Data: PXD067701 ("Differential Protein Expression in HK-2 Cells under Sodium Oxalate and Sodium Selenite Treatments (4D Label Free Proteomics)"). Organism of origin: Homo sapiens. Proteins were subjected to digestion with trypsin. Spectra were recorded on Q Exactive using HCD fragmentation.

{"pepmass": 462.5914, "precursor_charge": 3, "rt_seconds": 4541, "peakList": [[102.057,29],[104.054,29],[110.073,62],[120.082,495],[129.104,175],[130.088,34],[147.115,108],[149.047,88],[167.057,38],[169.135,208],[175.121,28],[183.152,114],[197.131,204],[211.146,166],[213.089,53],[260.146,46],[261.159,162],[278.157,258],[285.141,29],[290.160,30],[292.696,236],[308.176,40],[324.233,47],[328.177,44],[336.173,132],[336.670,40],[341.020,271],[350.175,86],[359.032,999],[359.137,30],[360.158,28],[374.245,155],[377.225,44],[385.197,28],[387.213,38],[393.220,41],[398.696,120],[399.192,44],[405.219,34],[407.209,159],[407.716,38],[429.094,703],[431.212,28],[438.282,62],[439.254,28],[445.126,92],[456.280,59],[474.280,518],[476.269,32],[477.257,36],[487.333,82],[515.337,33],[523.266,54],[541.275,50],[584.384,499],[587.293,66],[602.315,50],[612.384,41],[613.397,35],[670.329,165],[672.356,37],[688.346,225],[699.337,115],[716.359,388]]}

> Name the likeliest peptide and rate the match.
GLHFFNPVPVMK - 0.99

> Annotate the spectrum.
y4	474.280
immonium F	120.082
b6	716.359
y2	278.157
y1-H2O	129.104
b7++	407.209
b7-NH3++	398.696
b6-NH3	699.337
y1	147.115
immonium H	110.073
b5	602.315
y2-H2O	260.146
y3	377.225
b3	308.176
y1-NH3	130.088
immonium M	104.054

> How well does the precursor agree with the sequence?
m/z (calc) = 462.5848; error = +14.3 ppm.

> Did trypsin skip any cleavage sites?
None were missed.

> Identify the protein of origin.
Hydroxyacyl-coenzyme A dehydrogenase, mitochondrial (HADH, Q16836), residues 168 to 179.

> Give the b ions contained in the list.
b3, b5, b6 and b7.